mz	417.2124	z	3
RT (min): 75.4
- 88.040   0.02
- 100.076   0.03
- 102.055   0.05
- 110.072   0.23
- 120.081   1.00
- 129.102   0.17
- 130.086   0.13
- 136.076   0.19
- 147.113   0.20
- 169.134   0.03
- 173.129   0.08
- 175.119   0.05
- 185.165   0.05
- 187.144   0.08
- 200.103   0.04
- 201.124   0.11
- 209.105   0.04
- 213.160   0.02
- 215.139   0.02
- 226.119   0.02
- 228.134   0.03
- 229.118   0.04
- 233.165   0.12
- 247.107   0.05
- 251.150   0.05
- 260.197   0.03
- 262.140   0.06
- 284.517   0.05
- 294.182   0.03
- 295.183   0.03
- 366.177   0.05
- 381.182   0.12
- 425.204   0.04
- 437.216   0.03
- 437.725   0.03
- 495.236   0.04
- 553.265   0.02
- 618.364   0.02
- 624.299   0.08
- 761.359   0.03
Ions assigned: [(88.040, "imm(D)"), (110.072, "imm(H)"), (120.081, "imm(F)"), (129.102, "y1-H2O"), (130.086, "y1-NH3"), (136.076, "imm(Y)"), (147.113, "y1"), (200.103, "AQ internal"), (201.124, "LD-CO internal"), (209.105, "HA internal"), (229.118, "LD internal"), (233.165, "a2"), (251.150, "LH internal"), (262.140, "y2"), (366.177, "DLH internal"), (381.182, "y6++"), (425.204, "y3"), (437.216, "DLHA internal"), (437.725, "y7++"), (495.236, "y8++"), (553.265, "y4"), (624.299, "y5"), (761.359, "y6")]
Candidate peptides:
  FLDLHAQYDK - 99%
Mass error: +1.2 ppm; Intensity explained: 81%; Bonds covered: 8 of 9; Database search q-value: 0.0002; Taxon: Caenorhabditis elegans; Observed mass: 1248.615 Da; Order not shown by the fragments: F1-L2

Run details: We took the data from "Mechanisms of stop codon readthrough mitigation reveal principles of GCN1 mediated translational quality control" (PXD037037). Species listed for the study: Caenorhabditis elegans and Homo sapiens. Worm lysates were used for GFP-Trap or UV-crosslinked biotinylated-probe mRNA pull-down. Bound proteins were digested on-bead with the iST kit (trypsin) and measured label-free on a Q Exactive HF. Enzyme used for proteolysis: trypsin. The spectra come from Q Exactive HF, and fragmentation was by HCD.